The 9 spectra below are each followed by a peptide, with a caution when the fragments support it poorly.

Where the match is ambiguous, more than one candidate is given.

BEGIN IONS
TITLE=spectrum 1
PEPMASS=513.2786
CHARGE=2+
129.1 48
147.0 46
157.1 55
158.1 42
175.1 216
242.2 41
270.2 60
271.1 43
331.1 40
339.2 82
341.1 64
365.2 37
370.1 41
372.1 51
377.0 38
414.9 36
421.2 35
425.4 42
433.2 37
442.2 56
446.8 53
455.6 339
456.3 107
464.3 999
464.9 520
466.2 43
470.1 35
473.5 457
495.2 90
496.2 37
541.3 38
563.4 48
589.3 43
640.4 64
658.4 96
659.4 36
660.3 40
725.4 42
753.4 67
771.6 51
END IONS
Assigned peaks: y_1+ 175.1, y_5+ 589.3, y_1-H2O+ 157.1, y_6-H3PO4+ 658.4, y_7-H3PO4+ 771.6, b_3-H3PO4+ 339.2, b_5-H3PO4+ 541.3, b_6-H3PO4+ 640.4, b_7-H3PO4+ 753.4, a_1+ 129.1, a_2+ 242.2, parent-H3PO4++ 464.3, y_6-H3PO4+ iso1 659.4
First choice: RLS[Phospho]TTVLR
Confidence in the match: leaning
Lower-ranked matches: RLSTT[Phospho]VLR, doubtful

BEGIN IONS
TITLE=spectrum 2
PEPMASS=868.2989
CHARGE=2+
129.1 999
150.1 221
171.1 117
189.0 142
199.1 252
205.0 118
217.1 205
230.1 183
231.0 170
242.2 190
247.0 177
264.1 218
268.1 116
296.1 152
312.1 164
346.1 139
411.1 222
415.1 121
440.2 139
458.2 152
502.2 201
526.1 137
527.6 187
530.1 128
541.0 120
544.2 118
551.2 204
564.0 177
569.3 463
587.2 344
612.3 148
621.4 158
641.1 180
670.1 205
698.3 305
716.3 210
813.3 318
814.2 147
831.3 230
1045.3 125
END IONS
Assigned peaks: y_1+ 150.1, y_2+ 264.1, b_2+ 217.1, b_4+ 458.2, b_5+ 587.2, b_6+ 716.3, b_7+ 831.3, y_2-NH3+ 247.0, b_2-H2O+ 199.1, b_3-H2O+ 312.1, b_4-H2O+ 440.2, b_5-H2O+ 569.3, b_6-H2O+ 698.3, b_7-H2O+ 813.3, a_2+ 189.0, b_7-H2O+ iso1 814.2
First choice: ESLKEEDES[Phospho]DDDNM
Confidence in the match: confident
PTMs: phosphorylation on S9
Molecular formula: C63H99N16O37PS
Residues the ladder does not order: E1-S2, L3-K4, E8-D12

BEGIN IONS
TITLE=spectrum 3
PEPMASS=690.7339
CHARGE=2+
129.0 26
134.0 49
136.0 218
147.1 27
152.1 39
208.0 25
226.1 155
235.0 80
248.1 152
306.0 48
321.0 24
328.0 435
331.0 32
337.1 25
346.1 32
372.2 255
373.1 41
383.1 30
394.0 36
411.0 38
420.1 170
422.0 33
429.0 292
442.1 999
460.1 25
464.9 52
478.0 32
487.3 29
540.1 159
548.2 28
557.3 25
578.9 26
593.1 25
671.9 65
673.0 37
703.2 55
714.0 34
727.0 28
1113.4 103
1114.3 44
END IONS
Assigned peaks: no ion series assigned
First choice: no confident match

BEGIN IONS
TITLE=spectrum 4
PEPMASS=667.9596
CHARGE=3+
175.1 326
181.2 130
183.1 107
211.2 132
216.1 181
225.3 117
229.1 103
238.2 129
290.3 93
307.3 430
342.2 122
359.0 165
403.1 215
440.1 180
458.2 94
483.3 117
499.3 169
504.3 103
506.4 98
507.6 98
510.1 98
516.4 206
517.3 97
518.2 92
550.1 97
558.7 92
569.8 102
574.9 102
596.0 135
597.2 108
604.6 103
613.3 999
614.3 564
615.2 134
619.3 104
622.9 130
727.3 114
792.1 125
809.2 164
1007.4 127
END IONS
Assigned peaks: no ion series assigned
First choice: unidentified

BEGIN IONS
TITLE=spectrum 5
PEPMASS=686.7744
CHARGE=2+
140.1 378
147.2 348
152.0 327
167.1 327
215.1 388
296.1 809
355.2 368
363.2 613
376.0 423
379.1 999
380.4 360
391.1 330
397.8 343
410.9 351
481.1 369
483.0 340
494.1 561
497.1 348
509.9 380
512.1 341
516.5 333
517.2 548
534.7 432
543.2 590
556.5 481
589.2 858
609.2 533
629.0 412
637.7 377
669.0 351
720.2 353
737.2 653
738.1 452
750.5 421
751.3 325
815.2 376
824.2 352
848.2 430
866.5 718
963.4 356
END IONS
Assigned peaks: y_3+ 379.1, y_4+ 494.1, y_5+ 609.2, y_6+ 737.2, y_7+ 866.5, y_8+ 963.4, a_2+ 215.1, parent-H3PO4++ 637.7
First choice: ELS[Phospho]PEQDDGFR
Confidence in the match: confident
PTMs: phosphorylation on S3
Molecular formula: C54H82N15O25P
Residues the ladder does not order: E1-S3, G9-R11

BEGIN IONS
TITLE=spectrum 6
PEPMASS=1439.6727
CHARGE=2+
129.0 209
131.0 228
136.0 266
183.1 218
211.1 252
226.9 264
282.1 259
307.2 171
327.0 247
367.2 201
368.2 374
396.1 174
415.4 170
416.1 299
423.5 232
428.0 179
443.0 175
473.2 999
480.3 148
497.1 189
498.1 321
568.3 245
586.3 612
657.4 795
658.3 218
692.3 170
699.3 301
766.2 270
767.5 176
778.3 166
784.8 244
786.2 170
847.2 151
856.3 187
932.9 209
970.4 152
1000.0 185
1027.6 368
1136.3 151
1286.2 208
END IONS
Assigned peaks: no ion series assigned
First choice: no peptide assigned

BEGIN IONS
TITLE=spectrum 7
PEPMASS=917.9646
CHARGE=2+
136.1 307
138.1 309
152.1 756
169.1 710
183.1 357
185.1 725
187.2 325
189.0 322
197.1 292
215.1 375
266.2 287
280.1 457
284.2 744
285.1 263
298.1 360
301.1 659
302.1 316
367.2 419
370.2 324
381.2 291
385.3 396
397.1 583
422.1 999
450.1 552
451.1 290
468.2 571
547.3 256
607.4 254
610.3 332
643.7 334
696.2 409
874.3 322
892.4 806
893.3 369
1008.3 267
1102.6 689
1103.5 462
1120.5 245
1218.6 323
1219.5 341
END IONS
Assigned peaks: no ion series assigned
First choice: unassigned

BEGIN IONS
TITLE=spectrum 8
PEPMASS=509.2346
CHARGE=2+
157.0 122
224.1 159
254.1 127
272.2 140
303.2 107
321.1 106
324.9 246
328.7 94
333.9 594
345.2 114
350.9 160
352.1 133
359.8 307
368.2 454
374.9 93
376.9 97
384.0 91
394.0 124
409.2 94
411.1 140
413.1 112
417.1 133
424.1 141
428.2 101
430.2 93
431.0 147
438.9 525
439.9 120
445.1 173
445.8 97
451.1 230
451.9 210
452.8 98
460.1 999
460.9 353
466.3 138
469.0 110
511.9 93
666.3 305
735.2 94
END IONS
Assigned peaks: y_2+ 272.2, y_3+ 428.2, y_5+ 666.3, y_5++ 333.9, y_6-H3PO4++ 368.2, a_2+ or y_1-H2O+ 157.0, b_3-H3PO4+ or y_2-H2O+ 254.1, b_6-H3PO4++ or y_5-H2O++ 324.9, y_6++ or y_7-H3PO4++ 417.1, parent-H3PO4++ 460.1
First choice: SPS[Phospho]HTRPR
Confidence in the match: tentative
Lower-ranked matches: S[Phospho]PSHTRPR, doubtful; SPSHT[Phospho]RPR, doubtful

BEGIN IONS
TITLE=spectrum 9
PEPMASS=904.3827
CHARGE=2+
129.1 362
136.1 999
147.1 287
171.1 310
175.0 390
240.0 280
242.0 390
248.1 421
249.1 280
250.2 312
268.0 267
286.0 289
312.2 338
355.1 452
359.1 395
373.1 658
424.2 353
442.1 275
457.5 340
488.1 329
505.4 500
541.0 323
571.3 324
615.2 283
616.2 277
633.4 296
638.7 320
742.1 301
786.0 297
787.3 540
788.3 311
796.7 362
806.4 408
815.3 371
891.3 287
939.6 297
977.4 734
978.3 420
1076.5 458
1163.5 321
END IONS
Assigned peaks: y_1+ 147.1, y_2+ 248.1, y_4+ 505.4, y_5+ 633.4, y_9+ 977.4, y_10+ 1076.5, y_11+ 1163.5, y_1-H2O+ 129.1, b_2-H3PO4+ 171.1, b_3-H3PO4+ 286.0, b_4-H3PO4+ 373.1, y_9+ iso1 978.3
First choice: S[Phospho]TDSSSSVSGSLQQETK
Confidence in the match: tentative
Lower-ranked matches: ST[Phospho]DSSSSVSGSLQQETK, doubtful; STDS[Phospho]SSSVSGSLQQETK, doubtful; STDSS[Phospho]SSVSGSLQQETK, doubtful

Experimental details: The sample under study is from Mus musculus. Cell lysates in-gel digested with trypsin or in-solution digested with sequential TiO2/Fe-NTA phosphopeptide enrichment (n=3 per group); nanoLC-ESI-MS/MS positive mode on Orbitrap Fusion Lumos; Mascot/Scaffold search, Progenesis label-free quantification. Instrument for these spectra: Orbitrap Fusion Lumos. Fragment masses are of low resolution, good to about 0.5 m/z.